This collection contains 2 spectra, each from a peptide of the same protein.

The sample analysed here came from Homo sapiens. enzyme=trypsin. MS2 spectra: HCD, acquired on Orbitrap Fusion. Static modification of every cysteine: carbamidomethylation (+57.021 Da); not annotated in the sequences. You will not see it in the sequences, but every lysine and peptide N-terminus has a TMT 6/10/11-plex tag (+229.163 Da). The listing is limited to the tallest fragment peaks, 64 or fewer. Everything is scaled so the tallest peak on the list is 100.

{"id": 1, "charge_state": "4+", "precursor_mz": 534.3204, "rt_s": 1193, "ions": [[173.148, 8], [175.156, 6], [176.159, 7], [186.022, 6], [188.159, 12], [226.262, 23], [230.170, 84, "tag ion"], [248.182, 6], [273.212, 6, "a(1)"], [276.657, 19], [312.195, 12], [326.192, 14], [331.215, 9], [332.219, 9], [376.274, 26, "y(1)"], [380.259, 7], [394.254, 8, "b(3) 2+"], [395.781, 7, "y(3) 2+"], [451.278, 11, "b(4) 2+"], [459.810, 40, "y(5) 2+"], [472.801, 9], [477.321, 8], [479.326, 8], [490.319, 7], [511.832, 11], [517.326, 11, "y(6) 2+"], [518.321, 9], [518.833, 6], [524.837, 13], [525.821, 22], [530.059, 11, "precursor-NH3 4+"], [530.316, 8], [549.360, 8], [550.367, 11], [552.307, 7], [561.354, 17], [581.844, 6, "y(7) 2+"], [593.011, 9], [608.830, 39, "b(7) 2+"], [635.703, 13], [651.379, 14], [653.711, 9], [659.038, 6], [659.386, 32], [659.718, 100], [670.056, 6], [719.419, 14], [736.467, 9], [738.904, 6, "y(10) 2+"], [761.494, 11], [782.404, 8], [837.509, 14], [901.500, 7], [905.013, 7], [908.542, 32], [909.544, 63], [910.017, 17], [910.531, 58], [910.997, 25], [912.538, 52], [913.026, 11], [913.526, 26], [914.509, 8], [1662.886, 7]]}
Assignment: AKENAEDAGGKK - 0.99

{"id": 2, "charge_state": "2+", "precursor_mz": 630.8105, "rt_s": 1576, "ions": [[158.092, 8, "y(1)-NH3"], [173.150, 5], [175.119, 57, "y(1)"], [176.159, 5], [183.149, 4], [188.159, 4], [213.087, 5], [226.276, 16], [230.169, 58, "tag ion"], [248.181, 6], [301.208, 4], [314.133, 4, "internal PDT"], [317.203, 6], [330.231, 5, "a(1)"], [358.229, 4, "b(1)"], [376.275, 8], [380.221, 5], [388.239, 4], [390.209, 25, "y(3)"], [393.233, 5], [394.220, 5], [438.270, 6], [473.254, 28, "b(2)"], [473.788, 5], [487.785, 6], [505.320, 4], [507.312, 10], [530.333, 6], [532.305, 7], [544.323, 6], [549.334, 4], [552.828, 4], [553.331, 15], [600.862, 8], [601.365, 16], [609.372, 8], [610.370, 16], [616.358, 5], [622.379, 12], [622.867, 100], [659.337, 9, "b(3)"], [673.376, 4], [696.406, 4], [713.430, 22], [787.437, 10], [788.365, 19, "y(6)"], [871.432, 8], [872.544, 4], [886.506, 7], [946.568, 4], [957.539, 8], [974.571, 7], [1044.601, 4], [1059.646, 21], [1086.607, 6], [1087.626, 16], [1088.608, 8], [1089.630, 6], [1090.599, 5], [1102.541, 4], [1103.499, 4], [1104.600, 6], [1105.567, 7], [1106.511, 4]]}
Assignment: QDWPDTNR - 0.95

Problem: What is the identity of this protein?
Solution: [F-actin]-monooxygenase MICAL1 (MICAL1, Q8TDZ2).

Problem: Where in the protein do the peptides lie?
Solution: QDWPDTNR (311-318), AKENAEDAGGKK (647-658).

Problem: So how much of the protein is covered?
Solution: 20 of 1067 residues; coverage 2%.